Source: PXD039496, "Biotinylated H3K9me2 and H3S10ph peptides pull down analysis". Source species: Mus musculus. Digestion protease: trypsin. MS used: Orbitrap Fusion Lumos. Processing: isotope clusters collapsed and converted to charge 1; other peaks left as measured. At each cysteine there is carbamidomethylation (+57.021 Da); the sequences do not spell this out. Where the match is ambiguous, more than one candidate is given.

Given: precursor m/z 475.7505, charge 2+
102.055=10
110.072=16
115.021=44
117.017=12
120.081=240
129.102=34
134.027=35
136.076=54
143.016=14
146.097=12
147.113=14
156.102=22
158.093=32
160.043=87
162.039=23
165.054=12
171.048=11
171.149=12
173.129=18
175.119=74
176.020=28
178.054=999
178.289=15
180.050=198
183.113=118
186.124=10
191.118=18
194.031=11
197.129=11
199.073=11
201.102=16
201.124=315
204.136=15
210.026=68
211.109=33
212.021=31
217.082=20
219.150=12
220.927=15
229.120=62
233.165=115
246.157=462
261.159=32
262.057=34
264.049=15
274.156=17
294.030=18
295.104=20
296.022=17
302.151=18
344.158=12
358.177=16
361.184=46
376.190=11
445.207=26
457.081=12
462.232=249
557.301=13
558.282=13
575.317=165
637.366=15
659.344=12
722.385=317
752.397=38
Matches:
  EVFITDAR | 99%
Modified residues: none | Cleavages seen: 6 of 7 | Protein: Ribosomal L1 domain-containing protein 1 (Rsl1d1, Q8BVY0) | Cleavage: one end was not made by the enzyme | Order not fixed by the main ion series: E1-V2
Assigned peaks: y2 246.157 | y6 722.385 | a2 201.124 | y4 462.232 | imm(F) 120.081 | y5 575.317 | int FI-CO 233.165 | y1 175.119 | b2 229.120 | y3 361.184 | b2-H2O 211.109 | int FI 261.159 | y1-NH3 158.093 | y4-NH3 445.207 | int TD 217.082 | b3-H2O 358.177 | y5-H2O 557.301 | y3-NH3 344.158 | int TD-H2O 199.073 | b3 376.190 | a1 102.055